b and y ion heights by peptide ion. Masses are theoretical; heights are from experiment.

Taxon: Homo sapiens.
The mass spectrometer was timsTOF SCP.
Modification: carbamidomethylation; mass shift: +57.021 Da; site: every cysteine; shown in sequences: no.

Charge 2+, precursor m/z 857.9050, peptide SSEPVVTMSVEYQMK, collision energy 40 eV
[278.153,613] y_2+
[304.114,220] b_3+
[401.167,958] b_4+
[406.212,54] y_3+
[500.235,999] b_5+
[569.275,380] y_4+
[599.304,178] b_6+
[698.318,244] y_5+
[700.351,149] b_7+
[797.386,321] y_6+
[831.392,161] b_8+
[884.418,309] y_7+
[918.424,624] b_9+
[1015.459,488] y_8+
[1116.506,416] y_9+
[1146.535,476] b_11+
[1215.575,54] y_10+
[1411.696,149] y_12+

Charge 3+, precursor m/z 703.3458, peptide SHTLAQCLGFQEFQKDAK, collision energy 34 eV
[218.150,812] y_2+
[225.098,758] b_2+
[319.666,722] b_6++
[326.146,500] b_3+
[333.177,999] y_3+
[399.682,464] b_7++
[433.224,508] y_7++
[439.230,500] b_4+
[461.272,375] y_4+
[484.735,544] b_9++
[497.254,482] y_8++
[510.267,696] b_5+
[558.269,321] b_10++
[570.788,839] y_9++
[589.330,535] y_5+
[599.299,767] y_10++
[638.326,660] b_6+
[736.399,205] y_6+
[760.354,277] b_13++
[798.356,651] b_7+
[835.404,589] y_14++
[865.441,384] y_7+
[891.946,535] y_15++
[942.470,767] y_16++
[968.462,722] b_9+
[981.462,312] b_17++
[993.500,384] y_8+
[1197.590,535] y_10+

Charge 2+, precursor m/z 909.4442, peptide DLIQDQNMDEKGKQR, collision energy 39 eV
[342.202,910] b_3+
[470.261,895] b_4+
[585.288,999] b_5+
[616.389,567] y_5+
[713.346,984] b_6+
[745.432,477] y_6+
[958.430,760] b_8+
[1476.686,358] y_12+

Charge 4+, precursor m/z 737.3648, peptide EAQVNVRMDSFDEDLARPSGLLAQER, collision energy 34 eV
[304.162,345] y_2+
[308.674,130] y_5++
[329.146,521] b_3+
[365.216,25] y_6++
[399.217,195] b_7++
[428.214,351] b_4+
[432.220,116] y_3+
[464.737,258] b_8++
[485.769,195] y_9++
[503.257,294] y_4+
[522.251,71] b_9++
[542.257,122] b_5+
[563.820,184] y_10++
[599.339,175] y_11++
[616.341,198] y_5+
[639.301,79] b_11++
[641.325,235] b_6+
[655.881,999] y_12++
[713.394,540] y_13++
[729.425,91] y_6+
[777.915,691] y_14++
[786.447,147] y_7+
[797.426,85] b_7+
[818.849,125] b_14++
[835.429,721] y_15++
[873.479,141] y_8+
[908.963,331] y_16++
[928.467,28] b_8+
[952.479,209] y_17++
[970.532,153] y_9+
[988.960,175] b_17++
[1009.993,127] y_18++
[1043.494,116] b_9+
[1075.513,258] y_19++
[1130.526,144] b_10+

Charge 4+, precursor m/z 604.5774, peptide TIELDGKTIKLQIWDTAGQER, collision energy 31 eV
[215.139,826] b_2+
[304.162,572] y_2+
[344.182,454] b_3+
[432.220,999] y_3+
[457.266,572] b_4+
[486.274,554] b_9++
[489.242,291] y_4+
[550.322,245] b_10++
[560.279,173] y_5+
[572.293,490] b_5+
[629.314,445] b_6+
[661.326,581] y_6+
[757.409,509] b_7+
[776.353,527] y_7+
[820.475,82] b_14++
[829.947,781] y_14++
[858.457,854] b_8+
[877.988,390] b_15++
[893.994,409] y_15++
[928.512,536] b_16++
[962.433,681] y_8+
[971.541,481] b_9+
[980.018,645] y_17++
[1203.575,182] y_10+

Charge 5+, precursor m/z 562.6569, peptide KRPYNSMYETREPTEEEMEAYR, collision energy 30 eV
[205.113,386] y_3++
[285.203,288] b_2+
[330.185,666] b_5++
[335.155,235] y_5++
[338.182,439] y_2+
[373.701,598] b_6++
[409.219,833] y_3+
[439.221,545] b_7++
[538.262,999] y_4+
[545.319,280] b_4+
[585.274,318] b_9++
[659.362,575] b_5+
[669.302,560] y_5+
[713.848,348] b_11++
[746.394,643] b_6+
[778.370,409] b_12++
[798.345,484] y_6+
[877.420,492] b_14++
[877.435,212] b_7+
[927.388,76] y_7+
[941.941,325] b_15++
[1006.463,885] b_16++
[1070.984,159] b_17++

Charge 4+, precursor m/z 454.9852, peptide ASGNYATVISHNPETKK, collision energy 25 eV
[275.208,548] y_2+
[427.230,999] y_7++
[470.746,451] y_8++
[493.204,500] b_5+
[527.288,475] y_9++
[564.241,201] b_6+
[602.351,524] y_5+
[716.394,242] y_6+
[764.357,500] b_8+
[853.453,387] y_7+

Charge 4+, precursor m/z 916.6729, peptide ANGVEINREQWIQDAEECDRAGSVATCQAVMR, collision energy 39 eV
[243.109,479] b_3+
[306.159,495] y_2+
[342.177,520] b_4+
[382.681,294] y_6++
[405.228,361] y_3+
[468.723,756] y_8++
[471.220,495] b_5+
[476.265,932] y_4+
[556.278,663] b_10++
[584.304,168] b_6+
[590.284,479] y_11++
[604.324,554] y_5+
[625.803,520] y_12++
[649.318,445] b_11++
[698.347,353] b_7+
[703.853,999] y_13++
[705.860,688] b_12++
[761.367,437] y_14++
[764.354,319] y_6+
[769.889,949] b_13++
[827.403,353] b_14++
[841.382,646] y_15++
[865.402,697] y_7+
[905.903,319] y_16++
[927.442,336] b_16++
[936.439,252] y_8+
[970.425,411] y_17++
[983.490,369] b_9+
[1005.943,453] y_18++
[1035.507,437] y_9+
[1063.457,470] y_19++
[1111.549,621] b_10+
[1127.486,437] y_20++
[1129.493,487] b_19++
[1184.028,688] y_21++
[1277.068,76] y_22++
[1297.628,76] b_11+

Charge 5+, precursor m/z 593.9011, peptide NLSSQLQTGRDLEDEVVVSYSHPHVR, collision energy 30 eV
[228.134,244] b_2+
[315.166,91] b_3+
[323.183,187] y_5++
[366.699,359] y_6++
[411.246,106] y_3+
[448.230,91] y_7++
[491.746,999] y_8++
[508.299,197] y_4+
[530.257,157] b_5+
[541.281,391] y_9++
[590.815,239] y_10++
[643.341,123] b_6+
[645.358,155] y_5+
[732.390,192] y_6+
[779.379,143] b_14++
[826.905,130] y_14++
[872.447,62] b_8+
[895.453,128] y_7+
[982.485,212] y_8+
[1081.554,52] y_9+
[1180.622,62] y_10+

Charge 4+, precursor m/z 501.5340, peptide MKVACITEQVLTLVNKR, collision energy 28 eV
[295.643,768] b_5++
[303.214,388] y_2+
[315.208,719] y_5++
[359.211,198] b_3+
[402.709,479] b_7++
[417.257,652] y_3+
[422.274,726] y_7++
[430.248,595] b_4+
[471.808,603] y_8++
[516.325,553] y_4+
[531.260,487] b_9++
[535.838,685] y_9++
[590.279,165] b_5+
[629.409,537] y_5+
[703.363,355] b_6+
[730.457,999] y_6+
[787.440,429] y_13++
[804.411,74] b_7+
[843.541,553] y_7+
[1070.668,157] y_9+

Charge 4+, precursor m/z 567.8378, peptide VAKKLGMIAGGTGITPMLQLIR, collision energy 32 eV
[288.203,500] y_2+
[401.287,500] y_3+
[421.270,745] b_8++
[427.303,608] b_4+
[435.765,454] y_7++
[529.346,763] y_4+
[540.387,318] b_5+
[564.334,999] b_12++
[592.845,618] b_13++
[597.408,536] b_6+
[642.430,599] y_5+
[728.449,490] b_7+
[773.470,236] y_6+
[870.499,481] b_18++
[870.523,844] y_7+
[912.570,427] b_9+
[971.571,82] y_8+